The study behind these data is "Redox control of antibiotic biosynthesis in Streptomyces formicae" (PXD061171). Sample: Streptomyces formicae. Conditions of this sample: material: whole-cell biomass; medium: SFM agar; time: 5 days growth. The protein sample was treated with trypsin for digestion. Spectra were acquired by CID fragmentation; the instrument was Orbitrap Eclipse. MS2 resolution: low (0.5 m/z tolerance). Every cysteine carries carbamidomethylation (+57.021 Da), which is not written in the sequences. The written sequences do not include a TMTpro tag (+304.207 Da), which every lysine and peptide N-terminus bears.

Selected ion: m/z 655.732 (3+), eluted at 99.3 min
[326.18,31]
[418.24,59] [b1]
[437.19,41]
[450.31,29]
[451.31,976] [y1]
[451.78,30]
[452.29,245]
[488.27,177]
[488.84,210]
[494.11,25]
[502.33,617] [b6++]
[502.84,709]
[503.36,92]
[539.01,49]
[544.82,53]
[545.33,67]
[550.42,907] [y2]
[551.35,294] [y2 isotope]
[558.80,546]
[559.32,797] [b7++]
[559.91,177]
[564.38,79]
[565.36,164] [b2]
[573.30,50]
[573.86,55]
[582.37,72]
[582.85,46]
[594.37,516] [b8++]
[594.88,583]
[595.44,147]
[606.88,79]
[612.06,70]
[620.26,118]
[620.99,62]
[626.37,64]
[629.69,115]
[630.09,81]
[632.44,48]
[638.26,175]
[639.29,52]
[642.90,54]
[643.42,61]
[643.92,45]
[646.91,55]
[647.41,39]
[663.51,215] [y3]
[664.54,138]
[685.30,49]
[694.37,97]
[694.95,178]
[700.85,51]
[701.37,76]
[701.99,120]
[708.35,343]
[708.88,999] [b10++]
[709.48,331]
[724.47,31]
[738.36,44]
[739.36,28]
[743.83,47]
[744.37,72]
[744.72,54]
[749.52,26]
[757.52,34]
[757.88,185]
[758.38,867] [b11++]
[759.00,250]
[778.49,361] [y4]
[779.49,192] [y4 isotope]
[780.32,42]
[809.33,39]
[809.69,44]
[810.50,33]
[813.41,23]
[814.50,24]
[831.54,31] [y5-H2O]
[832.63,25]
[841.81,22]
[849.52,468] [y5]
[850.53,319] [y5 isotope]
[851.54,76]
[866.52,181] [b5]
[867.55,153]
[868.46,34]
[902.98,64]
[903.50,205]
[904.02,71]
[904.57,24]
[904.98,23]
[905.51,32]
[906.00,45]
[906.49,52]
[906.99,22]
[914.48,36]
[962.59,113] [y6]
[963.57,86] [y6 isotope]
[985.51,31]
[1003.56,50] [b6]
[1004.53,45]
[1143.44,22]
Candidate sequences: {"LFPFGHLADLVK": "confident, 99%"}
Matched intensity: 51%
Cleavages seen: 9 of 11
Protein match: Uncharacterized protein (KY5_0715, A0A291Q2H9)
Taxon: Streptomyces formicae
Measured neutral mass: 1964.174 Da
Residues whose order the peaks leave open: P3-G5